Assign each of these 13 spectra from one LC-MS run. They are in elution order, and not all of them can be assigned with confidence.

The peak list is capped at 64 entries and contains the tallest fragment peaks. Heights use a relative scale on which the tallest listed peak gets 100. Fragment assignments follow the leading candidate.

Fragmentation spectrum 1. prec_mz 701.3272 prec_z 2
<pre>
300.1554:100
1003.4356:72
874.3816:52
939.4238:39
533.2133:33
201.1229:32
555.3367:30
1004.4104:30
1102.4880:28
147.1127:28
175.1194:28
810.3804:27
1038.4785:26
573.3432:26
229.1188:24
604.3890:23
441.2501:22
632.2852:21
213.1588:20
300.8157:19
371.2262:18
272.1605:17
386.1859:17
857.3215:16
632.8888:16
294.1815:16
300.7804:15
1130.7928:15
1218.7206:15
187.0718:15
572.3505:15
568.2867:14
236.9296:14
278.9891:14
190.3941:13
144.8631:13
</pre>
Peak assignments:
175.1194: y1
386.1859: y3
533.2133: y4
632.2852: y5
874.3816: y7
1003.4356: y8
1102.4880: y9
187.0718: b2
300.1554: b3
568.2867: y5-CH4SO
939.4238: y8-CH4SO
272.1605: a3
201.1229: int. DI-CO
213.1588: int. IV
229.1188: int. DI
Candidate: ADIVENQVM(+15.99)D(-18.01)NR
How sure: good, 85%
Elemental formula: C56H92N18O22S
Mass error: +3.2 ppm
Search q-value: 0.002
Measured neutral mass: 1400.640 Da
Order not fixed by the main ion series: A1-D2, N6-Q7, D10-N11

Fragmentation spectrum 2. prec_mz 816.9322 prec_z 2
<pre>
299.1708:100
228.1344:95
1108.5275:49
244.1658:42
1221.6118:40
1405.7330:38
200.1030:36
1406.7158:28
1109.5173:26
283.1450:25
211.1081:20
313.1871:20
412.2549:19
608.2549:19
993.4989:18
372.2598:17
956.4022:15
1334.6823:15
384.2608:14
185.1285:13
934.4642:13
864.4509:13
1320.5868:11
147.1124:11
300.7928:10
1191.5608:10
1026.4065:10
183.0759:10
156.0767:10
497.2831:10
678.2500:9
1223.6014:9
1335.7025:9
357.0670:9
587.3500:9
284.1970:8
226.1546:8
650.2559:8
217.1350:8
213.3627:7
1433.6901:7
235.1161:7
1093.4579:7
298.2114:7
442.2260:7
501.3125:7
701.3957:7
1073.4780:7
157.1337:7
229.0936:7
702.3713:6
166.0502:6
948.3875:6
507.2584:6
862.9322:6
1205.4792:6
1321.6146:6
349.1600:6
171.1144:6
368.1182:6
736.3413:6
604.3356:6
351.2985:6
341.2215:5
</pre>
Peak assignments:
147.1124: y1
244.1658: y2
372.2598: y3
587.3500: y5
701.3957: y6
864.4509: y7
993.4989: y8
1108.5275: y9
1221.6118: y10
1334.6823: y11
1405.7330: y12
228.1344: b2
299.1708: b3
412.2549: b4
226.1546: y2-H2O
211.1081: b2-NH3
384.2608: a4
157.1337: int. AL-CO
185.1285: int. AL
200.1030: int. QA
298.2114: int. ALL
313.1871: int. QAL
Candidate: VQALLDQ(+0.98)YNSQKPK
How sure: firm, 98%
Elemental formula: C72H117N19O24
Mass error: -1.2 ppm
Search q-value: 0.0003
Organism: Rattus norvegicus
Measured neutral mass: 1631.850 Da
Order not fixed by the main ion series: V1-Q2, S10-Q11

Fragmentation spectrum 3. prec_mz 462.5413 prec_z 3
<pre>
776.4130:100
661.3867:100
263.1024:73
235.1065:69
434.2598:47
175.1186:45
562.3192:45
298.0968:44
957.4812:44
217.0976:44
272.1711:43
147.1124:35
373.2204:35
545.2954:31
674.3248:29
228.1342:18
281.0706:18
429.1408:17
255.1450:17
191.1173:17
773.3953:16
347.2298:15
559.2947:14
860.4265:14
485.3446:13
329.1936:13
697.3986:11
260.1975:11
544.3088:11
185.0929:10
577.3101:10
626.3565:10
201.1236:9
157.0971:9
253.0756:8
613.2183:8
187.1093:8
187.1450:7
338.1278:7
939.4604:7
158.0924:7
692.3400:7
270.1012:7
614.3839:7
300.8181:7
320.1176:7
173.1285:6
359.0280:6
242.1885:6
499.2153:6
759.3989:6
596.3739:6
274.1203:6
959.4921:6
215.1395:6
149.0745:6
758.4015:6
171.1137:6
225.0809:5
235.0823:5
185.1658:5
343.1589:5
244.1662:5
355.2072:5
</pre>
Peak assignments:
175.1186: y1
272.1711: y2
373.2204: y3
577.3101: y5
674.3248: y6
773.3953: y7
860.4265: y8
957.4812: y9
429.1408: b3
613.2183: b5
158.0924: y1-NH3
255.1450: y2-NH3
355.2072: y3-H2O
559.2947: y5-H2O
939.4604: y9-H2O
Candidate: MC(+57.02)HPSVD(-18.01)GFTPR
How sure: fair, 80%
Measured neutral mass: 1384.602 Da

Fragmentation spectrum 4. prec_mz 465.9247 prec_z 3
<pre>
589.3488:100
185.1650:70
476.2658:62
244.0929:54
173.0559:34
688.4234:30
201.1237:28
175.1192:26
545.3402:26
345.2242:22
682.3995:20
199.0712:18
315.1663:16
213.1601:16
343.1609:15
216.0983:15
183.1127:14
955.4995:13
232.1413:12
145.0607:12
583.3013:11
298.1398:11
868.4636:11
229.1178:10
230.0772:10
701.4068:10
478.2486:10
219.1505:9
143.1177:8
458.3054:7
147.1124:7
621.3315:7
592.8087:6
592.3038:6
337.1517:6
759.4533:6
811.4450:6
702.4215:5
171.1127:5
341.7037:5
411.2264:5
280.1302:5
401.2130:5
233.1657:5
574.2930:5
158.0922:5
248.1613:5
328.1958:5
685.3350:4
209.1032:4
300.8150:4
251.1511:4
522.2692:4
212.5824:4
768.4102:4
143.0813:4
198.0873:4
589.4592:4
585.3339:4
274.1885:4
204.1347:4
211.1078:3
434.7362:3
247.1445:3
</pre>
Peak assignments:
175.1192: y1
232.1413: y2
345.2242: y3
458.3054: y4
545.3402: y5
682.3995: y6
341.7037: y6++
811.4450: y7
868.4636: y8
434.7362: y8++
955.4995: y9
478.2486: y9++
592.3038: y11++
213.1601: b2
158.0922: y1-NH3
328.1958: y3-NH3
583.3013: y11-H2O++
185.1650: a2
592.8087: y11++ iso1
Candidate: VIS(+27.99)LSGEHSIIGR
How sure: good, 85%
Elemental formula: C60H102N18O20
Mass error: +0.4 ppm
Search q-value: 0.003
Measured neutral mass: 1394.752 Da
Order not fixed by the main ion series: V1-I2, S3-L4

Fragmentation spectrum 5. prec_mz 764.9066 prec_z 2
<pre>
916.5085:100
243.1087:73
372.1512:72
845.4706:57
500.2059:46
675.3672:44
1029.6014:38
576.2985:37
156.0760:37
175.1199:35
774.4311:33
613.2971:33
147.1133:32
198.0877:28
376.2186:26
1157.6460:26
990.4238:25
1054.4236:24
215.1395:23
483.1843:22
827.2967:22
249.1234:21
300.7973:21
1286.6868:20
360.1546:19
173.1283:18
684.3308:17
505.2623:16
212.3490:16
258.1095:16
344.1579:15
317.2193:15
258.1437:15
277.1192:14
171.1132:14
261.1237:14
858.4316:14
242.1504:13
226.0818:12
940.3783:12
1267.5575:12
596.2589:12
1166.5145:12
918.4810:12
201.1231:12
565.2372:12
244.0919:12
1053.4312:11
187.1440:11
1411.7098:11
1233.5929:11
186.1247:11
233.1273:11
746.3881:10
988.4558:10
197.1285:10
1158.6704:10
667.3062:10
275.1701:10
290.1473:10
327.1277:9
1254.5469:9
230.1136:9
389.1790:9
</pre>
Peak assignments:
147.1133: y1
275.1701: y2
376.2186: y3
505.2623: y4
576.2985: y5
675.3672: y6
774.4311: y7
845.4706: y8
916.5085: y9
1029.6014: y10
1157.6460: y11
1286.6868: y12
243.1087: b2
372.1512: b3
500.2059: b4
613.2971: b5
684.3308: b6
258.1437: y2-NH3
226.0818: b2-NH3
483.1843: b4-NH3
667.3062: b6-NH3
344.1579: a3
171.1132: int. AV
230.1136: int. TQ
242.1504: int. QL
244.0919: int. NE
258.1095: int. EQ
Candidate: (+57.02)-ANEQLAAVVAETQK
How sure: tentative, 50%
Measured neutral mass: 1527.799 Da

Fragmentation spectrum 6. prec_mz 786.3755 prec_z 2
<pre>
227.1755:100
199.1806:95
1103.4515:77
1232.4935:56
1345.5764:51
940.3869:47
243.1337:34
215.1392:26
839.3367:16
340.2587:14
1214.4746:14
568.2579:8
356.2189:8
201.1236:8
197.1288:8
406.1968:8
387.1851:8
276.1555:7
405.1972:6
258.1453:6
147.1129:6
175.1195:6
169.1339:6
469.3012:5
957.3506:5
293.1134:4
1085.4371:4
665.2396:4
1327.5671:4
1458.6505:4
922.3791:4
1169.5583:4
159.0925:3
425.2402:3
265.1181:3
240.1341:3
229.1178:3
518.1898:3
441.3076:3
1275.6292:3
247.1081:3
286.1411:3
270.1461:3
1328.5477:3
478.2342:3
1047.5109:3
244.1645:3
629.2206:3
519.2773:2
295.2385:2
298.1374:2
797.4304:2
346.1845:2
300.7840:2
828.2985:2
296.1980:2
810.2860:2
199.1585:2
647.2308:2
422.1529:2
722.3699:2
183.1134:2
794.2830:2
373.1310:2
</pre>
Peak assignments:
147.1129: y1
276.1555: y2
405.1972: y3
568.2579: y4
839.3367: y7
940.3869: y8
1103.4515: y9
1232.4935: y10
1345.5764: y11
1458.6505: y12
227.1755: b2
340.2587: b3
469.3012: b4
258.1453: y2-H2O
387.1851: y3-H2O
922.3791: y8-H2O
1085.4371: y9-H2O
1214.4746: y10-H2O
1327.5671: y11-H2O
1328.5477: y11-NH3
199.1806: a2
441.3076: a4
215.1392: int. LE-CO
243.1337: int. LE
247.1081: int. YT-H2O
265.1181: int. YT
293.1134: int. EY
356.2189: int. LLE
406.1968: int. LEY
422.1529: int. YEE
519.2773: int. LLEY
Candidate: LLLEYTD(-18.01)SSYEEK
How sure: tentative, 45%
Close rivals: LLLEYTDS(-18.01)SYEEK, speculative, 20%; LLLEYTDSS(-18.01)YEEK, speculative, 20%
The site of the modification is ambiguous.
Measured neutral mass: 1570.736 Da

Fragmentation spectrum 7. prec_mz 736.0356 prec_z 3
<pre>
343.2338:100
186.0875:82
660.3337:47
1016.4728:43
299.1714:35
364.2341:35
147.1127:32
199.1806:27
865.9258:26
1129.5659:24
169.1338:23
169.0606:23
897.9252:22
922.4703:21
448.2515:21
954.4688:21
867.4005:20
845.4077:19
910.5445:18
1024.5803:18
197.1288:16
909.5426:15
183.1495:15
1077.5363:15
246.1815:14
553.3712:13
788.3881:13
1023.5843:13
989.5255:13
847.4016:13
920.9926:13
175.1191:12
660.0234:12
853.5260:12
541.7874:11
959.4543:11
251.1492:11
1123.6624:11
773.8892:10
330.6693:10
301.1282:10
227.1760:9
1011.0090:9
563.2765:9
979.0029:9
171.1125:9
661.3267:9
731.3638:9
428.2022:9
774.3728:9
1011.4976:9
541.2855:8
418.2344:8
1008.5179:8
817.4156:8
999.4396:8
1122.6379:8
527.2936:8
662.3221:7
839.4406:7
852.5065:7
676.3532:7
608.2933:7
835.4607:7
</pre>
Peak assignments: no assignments
Candidate: unassigned
Measured neutral mass: 2205.085 Da

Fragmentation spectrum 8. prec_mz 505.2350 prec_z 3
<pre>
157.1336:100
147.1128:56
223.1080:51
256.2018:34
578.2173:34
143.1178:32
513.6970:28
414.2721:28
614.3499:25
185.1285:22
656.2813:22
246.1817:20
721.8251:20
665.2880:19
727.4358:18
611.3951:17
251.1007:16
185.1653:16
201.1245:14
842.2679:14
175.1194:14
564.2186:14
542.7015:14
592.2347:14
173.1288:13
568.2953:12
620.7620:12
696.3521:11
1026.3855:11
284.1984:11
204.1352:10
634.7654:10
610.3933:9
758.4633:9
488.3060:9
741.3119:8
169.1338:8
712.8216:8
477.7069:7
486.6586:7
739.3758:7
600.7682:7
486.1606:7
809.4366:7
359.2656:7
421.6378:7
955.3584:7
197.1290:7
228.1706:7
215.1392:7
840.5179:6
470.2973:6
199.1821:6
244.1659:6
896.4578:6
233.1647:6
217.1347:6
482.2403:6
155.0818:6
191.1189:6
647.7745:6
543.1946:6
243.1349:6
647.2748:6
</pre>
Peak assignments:
147.1128: y1
246.1817: y2
359.2656: y3
488.3060: y4
665.2880: y11++
721.8251: y12++
185.1285: b2
1026.3855: b9
228.1706: y2-H2O
470.2973: y4-H2O
656.2813: y11-H2O++
712.8216: y12-H2O++
157.1336: a2
Candidate: ALENNMSLDEIVK with a calcium ion in place of two protons (+37.947 Da); the site is not settled
How sure: good, 90%
Organism: Rattus norvegicus
Measured neutral mass: 1512.683 Da

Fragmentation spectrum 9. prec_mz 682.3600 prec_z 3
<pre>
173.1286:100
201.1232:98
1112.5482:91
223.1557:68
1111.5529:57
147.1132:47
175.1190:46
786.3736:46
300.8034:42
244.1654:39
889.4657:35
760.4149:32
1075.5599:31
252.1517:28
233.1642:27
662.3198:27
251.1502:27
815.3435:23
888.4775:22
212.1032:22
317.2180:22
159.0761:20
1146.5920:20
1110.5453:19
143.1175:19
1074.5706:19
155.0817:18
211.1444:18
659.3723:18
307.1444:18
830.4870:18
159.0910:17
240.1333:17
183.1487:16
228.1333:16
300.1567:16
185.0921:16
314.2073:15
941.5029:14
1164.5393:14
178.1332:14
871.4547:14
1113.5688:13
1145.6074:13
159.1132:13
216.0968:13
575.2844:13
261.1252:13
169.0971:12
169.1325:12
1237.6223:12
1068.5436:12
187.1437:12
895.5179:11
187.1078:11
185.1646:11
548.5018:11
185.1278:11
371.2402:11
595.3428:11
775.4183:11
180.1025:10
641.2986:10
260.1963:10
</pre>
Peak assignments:
147.1132: y1
260.1963: y2
317.2180: y3
159.1132: y3++
659.3723: y6
760.4149: y7
889.4657: y8
1075.5599: y10
1146.5920: y11
201.1232: b2
314.2073: b3
575.2844: b5
786.3736: b7
871.4547: y8-H2O
173.1286: a2
Candidate: TVLM(+15.99)NPNIASVQ(+0.98)TNEVGLK
How sure: fair, 70%
Close rivals: TVLM(+15.99)NPNIASVQTNEVGLK picked at isotope +1, speculative, 15%; TVLM(+15.99)NPN(+0.98)IASVQTNEVGLK, speculative, 10%
Organism: Rattus norvegicus
Measured neutral mass: 2044.058 Da

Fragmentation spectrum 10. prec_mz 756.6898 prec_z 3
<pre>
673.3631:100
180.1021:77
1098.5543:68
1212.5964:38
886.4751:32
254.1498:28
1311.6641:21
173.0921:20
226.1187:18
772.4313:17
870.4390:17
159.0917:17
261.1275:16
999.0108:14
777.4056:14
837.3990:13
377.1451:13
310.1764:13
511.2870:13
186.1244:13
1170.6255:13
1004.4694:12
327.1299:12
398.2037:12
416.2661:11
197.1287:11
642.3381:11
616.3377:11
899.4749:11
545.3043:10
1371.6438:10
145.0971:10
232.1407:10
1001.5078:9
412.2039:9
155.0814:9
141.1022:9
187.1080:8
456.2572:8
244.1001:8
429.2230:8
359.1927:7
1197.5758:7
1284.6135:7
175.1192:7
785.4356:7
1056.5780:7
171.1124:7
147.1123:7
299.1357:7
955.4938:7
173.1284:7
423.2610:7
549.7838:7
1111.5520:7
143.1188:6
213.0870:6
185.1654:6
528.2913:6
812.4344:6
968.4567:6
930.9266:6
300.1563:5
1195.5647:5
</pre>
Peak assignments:
147.1123: y1
310.1764: y2
423.2610: y3
1197.5758: y10
1284.6135: y11
1371.6438: y12
930.9266: y16++
1004.4694: y17++
261.1275: b2
197.1287: b2-CH4SO
Candidate: LM(+15.99)FNDFLSSSSDKQNN(+0.98)LYK
How sure: tentative, 40%
Close rivals: LM(+15.99)FNDFLSSSSDKQN(+0.98)NLYK, speculative, 30%; LM(+15.99)FNDFLSSSSDKQ(+0.98)NNLYK, speculative, 20%
The site of the modification is ambiguous.
Organism: Rattus norvegicus
Measured neutral mass: 2267.048 Da

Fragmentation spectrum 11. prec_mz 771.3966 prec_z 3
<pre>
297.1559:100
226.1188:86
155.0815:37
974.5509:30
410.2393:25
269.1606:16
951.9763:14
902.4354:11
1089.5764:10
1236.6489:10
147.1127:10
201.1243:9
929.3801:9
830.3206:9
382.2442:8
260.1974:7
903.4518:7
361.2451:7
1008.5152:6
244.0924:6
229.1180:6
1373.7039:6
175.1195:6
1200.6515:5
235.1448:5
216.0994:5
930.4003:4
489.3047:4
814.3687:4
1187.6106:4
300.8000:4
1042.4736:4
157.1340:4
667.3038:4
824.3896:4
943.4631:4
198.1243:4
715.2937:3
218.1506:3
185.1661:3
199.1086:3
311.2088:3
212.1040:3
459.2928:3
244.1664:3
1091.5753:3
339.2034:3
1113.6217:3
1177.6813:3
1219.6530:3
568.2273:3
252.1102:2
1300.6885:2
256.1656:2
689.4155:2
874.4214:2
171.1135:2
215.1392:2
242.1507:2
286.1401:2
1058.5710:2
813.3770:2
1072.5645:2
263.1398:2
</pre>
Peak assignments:
147.1127: y1
260.1974: y2
361.2451: y3
489.3047: y4
689.4155: y6
974.5509: y9
1089.5764: y10
1236.6489: y11
1373.7039: y12
824.3896: y14++
902.4354: y16++
951.9763: y17++
1008.5152: y18++
155.0815: b2
226.1188: b3
297.1559: b4
410.2393: b5
943.4631: y17-NH3++
198.1243: a3
269.1606: a4
382.2442: a5
201.1243: int. SL
215.1392: int. TI
242.1507: int. LQ
256.1656: int. AAI
286.1401: int. PST
Candidate: (+26.02)-AGAAIVGVNC(+57.02)HFDPSTSLQTIK
How sure: good, 90%
Mass error: +2.1 ppm
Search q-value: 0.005
Measured neutral mass: 2311.168 Da
Order not fixed by the main ion series: A1-G2, G7-V8, N9-C10, P14-T16, S17-L18

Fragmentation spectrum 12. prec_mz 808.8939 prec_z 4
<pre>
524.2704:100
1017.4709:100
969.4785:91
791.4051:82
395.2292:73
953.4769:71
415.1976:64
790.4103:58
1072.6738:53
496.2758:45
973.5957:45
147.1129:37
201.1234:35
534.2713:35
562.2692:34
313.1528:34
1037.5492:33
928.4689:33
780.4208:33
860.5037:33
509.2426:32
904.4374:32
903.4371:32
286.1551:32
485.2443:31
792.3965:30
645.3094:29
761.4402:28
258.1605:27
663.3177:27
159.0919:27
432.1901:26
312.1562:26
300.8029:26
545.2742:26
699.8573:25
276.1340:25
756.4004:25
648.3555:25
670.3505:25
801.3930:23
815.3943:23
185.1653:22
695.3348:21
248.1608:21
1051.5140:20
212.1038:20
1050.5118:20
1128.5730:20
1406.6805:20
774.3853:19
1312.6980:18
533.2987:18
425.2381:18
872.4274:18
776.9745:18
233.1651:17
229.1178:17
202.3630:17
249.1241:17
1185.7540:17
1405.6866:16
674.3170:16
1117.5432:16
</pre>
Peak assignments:
147.1129: y1
533.2987: y5
670.3505: y6
801.3930: y7
872.4274: y8
969.4785: y9
485.2443: y9++
695.3348: y13++
815.3943: b6
928.4689: b7
1128.5730: b9
1312.6980: b11
233.1651: a2
Candidate: FLSH(+57.02)C(+57.02)LLVTLAC(+57.02)HHPGDFTPAMHASLDK
How sure: speculative, 25%
Close rivals: (+57.02)-FLSHC(+57.02)LLVTLAC(+57.02)HHPGDFTPAMHASLDK, speculative, 15%
The site of the modification is ambiguous.
Measured neutral mass: 3231.546 Da

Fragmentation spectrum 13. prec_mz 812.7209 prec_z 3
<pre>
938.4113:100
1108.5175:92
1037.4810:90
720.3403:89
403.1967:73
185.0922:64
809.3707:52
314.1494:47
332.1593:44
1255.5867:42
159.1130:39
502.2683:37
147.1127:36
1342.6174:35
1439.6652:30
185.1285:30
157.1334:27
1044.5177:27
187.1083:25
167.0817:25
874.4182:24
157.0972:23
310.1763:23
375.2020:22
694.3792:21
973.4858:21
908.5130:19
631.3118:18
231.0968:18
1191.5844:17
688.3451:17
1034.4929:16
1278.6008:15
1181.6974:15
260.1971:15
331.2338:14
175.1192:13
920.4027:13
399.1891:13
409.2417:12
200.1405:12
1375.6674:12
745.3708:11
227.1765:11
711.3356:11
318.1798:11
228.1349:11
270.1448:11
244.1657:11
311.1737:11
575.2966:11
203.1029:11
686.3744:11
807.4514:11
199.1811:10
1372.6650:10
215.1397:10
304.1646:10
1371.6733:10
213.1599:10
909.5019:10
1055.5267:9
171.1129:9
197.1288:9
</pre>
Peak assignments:
147.1127: y1
310.1763: y2
409.2417: y3
694.3792: y6
807.4514: y7
908.5130: y8
1055.5267: y9
1371.6733: y12
187.1083: b2
270.1448: b3-H2O
399.1891: b4-H2O
159.1130: a2
1372.6650: y12 iso1
Candidate: SVTEFN(+0.98)GDTITNTM(+15.99)TLGDIVYK
How sure: fair, 65%
Close rivals: SVTEFNGDTITN(+0.98)TM(+15.99)TLGDIVYK, speculative, 20%
The site of the modification is ambiguous.
Organism: Rattus norvegicus
Measured neutral mass: 2435.141 Da

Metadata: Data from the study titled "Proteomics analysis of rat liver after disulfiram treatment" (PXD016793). The biological source of the sample is Rattus norvegicus. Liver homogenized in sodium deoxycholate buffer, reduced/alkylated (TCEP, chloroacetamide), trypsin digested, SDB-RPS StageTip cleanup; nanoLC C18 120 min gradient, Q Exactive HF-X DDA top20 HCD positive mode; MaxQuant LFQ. Proteolysis: trypsin. Fragmentation = HCD.